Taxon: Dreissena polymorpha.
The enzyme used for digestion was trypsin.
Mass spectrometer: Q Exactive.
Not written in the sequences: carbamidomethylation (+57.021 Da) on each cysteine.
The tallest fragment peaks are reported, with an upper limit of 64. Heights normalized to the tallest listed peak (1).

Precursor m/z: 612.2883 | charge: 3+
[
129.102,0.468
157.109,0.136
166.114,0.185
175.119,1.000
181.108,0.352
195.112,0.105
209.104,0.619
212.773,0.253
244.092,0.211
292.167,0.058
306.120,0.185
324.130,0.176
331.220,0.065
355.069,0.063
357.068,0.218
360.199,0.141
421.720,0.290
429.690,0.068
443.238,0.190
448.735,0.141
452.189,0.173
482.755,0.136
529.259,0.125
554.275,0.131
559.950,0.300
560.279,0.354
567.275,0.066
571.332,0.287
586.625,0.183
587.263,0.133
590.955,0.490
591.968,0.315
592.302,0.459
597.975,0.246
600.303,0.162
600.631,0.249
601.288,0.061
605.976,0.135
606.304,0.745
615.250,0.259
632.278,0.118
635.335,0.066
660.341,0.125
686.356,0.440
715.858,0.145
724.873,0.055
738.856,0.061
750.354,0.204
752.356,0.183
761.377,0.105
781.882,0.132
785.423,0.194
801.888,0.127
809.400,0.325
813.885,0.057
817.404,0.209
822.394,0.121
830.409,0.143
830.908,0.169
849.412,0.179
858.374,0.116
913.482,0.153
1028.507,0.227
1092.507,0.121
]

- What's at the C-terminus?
  Arginine, symbol R.

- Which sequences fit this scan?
  - HADQYKDQVDKM[Oxidation]NAR | 99%

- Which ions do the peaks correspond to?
  y1 at 175.12; y3 at 360.20; y5 at 635.34; y6 at 750.35; y7 at 849.41; y9 at 1092.51; y13++ at 813.89; b2 at 209.10; b3 at 324.13; b4 at 452.19; b5 at 615.25; b7 at 858.37; b7++ at 429.69; y1-H2O at 157.11; y4-CH4SO at 443.24; y5-CH4SO at 571.33; y6-CH4SO at 686.36; y7-CH4SO at 785.42; y8-CH4SO at 913.48; y9-CH4SO at 1028.51; y13-CH4SO++ at 781.88; b3-H2O at 306.12; a2 at 181.11; prec-CH4SO+++ at 590.96